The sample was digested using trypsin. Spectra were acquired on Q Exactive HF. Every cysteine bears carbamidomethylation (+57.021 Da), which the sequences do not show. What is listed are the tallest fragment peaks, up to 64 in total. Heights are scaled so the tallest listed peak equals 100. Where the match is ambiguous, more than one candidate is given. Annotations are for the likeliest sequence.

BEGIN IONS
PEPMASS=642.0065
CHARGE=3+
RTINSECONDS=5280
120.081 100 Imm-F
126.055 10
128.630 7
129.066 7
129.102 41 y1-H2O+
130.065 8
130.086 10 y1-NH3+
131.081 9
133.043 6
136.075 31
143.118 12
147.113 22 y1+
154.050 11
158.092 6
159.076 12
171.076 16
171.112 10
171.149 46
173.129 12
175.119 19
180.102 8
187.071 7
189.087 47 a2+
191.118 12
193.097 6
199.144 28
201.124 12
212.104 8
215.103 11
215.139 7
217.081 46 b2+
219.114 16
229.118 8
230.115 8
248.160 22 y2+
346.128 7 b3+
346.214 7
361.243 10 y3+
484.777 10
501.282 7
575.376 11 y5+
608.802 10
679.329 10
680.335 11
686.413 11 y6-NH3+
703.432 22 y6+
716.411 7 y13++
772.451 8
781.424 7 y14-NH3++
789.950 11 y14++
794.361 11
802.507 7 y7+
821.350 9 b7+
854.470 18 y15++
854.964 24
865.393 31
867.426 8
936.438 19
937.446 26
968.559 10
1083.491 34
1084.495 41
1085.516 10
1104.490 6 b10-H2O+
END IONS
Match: SEEFGRDLSTVQTLLTK
Assignment confidence: 99%
Formula: C83H138N22O30
Error: +1.4 ppm
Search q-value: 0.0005
Measured neutral mass: 1922.998 Da